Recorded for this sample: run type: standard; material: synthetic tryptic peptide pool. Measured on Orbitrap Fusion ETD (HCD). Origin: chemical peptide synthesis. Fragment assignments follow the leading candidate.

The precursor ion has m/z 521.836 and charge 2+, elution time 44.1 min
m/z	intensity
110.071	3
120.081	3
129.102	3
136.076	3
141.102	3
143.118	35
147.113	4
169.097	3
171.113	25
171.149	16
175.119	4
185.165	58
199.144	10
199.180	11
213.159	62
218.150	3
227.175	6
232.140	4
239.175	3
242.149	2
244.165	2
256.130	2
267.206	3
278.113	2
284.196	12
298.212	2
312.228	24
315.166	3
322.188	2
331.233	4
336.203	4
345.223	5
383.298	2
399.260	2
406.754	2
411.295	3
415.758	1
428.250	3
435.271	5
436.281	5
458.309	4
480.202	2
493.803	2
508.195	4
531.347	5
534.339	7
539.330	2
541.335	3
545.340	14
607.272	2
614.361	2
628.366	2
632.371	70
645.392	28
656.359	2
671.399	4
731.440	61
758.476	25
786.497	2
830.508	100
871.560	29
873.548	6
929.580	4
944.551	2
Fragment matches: 175.119 y_1+ | 232.140 y_2+ | 345.223 y_3+ | 458.309 y_4+ | 545.340 y_5+ | 632.371 y_6+ | 731.440 y_7+ | 830.508 y_8+ | 415.758 y_8++ | 929.580 y_9+ | 213.159 b_2+ | 312.228 b_3+ | 411.295 b_4+ | 614.361 y_6-H2O+ | 406.754 y_8-H2O++ | 185.165 a_2+ | 383.298 a_4+ | 143.118 internal LG-CO | 171.113 internal LG | 171.149 internal VV-CO | 199.144 internal VV | 199.180 internal LL-CO | 227.175 internal LL | 284.196 internal LLG | 298.212 internal VVV
Plausible peptides: {"LVVVSSLLGR": "99%"}
Modified residues: none | Molecular formula: C47H87N13O13 | Explained intensity: 74% | Backbone bonds with an ion: 9 of 9 | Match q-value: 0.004 | Observed mass: 1041.657 Da | Specificity: one end was not made by the enzyme | Order not shown by the fragments: none